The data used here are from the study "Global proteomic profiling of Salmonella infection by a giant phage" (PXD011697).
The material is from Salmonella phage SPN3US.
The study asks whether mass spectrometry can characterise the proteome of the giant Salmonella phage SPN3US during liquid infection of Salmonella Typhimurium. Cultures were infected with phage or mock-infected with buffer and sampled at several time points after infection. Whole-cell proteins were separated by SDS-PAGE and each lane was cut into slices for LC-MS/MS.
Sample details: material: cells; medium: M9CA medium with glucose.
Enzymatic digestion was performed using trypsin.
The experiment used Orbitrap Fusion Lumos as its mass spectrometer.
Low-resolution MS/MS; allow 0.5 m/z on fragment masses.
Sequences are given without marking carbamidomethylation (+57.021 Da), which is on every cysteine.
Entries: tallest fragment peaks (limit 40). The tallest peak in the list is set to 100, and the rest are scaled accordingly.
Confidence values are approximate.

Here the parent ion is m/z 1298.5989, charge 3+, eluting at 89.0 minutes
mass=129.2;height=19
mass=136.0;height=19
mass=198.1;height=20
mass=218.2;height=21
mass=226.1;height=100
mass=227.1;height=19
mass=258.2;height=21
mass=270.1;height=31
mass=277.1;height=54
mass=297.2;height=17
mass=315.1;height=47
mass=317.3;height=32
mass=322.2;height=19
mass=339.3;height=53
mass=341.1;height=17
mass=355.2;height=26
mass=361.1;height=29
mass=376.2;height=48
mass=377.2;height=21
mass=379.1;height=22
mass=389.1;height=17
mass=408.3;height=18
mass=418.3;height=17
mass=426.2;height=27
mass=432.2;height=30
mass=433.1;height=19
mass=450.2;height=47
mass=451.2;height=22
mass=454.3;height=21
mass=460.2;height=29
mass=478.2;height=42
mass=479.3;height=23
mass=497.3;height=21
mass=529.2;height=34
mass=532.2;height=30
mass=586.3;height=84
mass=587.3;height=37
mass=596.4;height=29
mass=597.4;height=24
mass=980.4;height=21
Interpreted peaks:
| m/z | ion |
|---|---|
| 218.2 | y2 +AK |
| 317.3 | y3 +V |
| 432.2 | y4 +D |
| 586.3 | y6 +PG |
| 258.2 | b3 +TGV |
| 315.1 | b4 +G |
| 478.2 | b5 +Y |
| 297.2 | b4-H2O |
| 460.2 | b5-H2O |
| 450.2 | a5 |
| 136.0 | imm Y |
| 587.3 | y6 13C |
Candidate: TGVGYPQLSAVIECADAAHGLGGM(ox)IVSDGGCTM(ox)PGDVAK
How sure: 60%
Other candidates: n/a